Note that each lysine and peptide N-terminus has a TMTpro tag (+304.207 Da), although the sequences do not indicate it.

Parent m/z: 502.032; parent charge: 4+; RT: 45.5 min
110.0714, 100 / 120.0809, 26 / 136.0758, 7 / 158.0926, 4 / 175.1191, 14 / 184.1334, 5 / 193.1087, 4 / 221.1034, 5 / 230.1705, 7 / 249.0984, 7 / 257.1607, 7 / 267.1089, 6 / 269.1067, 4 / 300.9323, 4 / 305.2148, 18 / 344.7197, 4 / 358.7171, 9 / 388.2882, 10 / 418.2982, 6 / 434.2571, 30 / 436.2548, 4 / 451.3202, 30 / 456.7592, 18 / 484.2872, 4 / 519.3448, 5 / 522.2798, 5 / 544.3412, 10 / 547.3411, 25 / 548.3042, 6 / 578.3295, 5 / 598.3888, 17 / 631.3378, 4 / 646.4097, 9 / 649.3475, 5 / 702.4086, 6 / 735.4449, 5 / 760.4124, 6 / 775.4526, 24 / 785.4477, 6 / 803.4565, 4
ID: EIVEHMVQHFK 0.99
Molecular formula: C79[13C]14H147N19[15N]4O23S
Share of listed intensity explained: 70%
Protein's organism: Homo sapiens
Neutral mass: 2004.099 Da
Assignments: 110.0714 [imm H] | 120.0809 [imm F] | 249.0984 [internal-EH-H2O] | 267.1089 [internal-EH] | 269.1067 [internal-HM] | 305.2148 [whole tag] | 434.2571 [b1] | 451.3202 [y1] | 456.7592 [b5^2] | 519.3448 [a2] | 522.2798 [b6^2] | 547.3411 [b2] | 598.3888 [y2] | 646.4097 [b3] | 735.4449 [y3] | 775.4526 [b4]

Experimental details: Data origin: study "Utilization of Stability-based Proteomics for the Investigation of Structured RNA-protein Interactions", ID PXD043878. organism=Homo sapiens. The sample: strain: LNCaP; material: nuclear lysate. Digestion: trypsin. Precursors were fragmented using HCD; instrument: Orbitrap Exploris 480.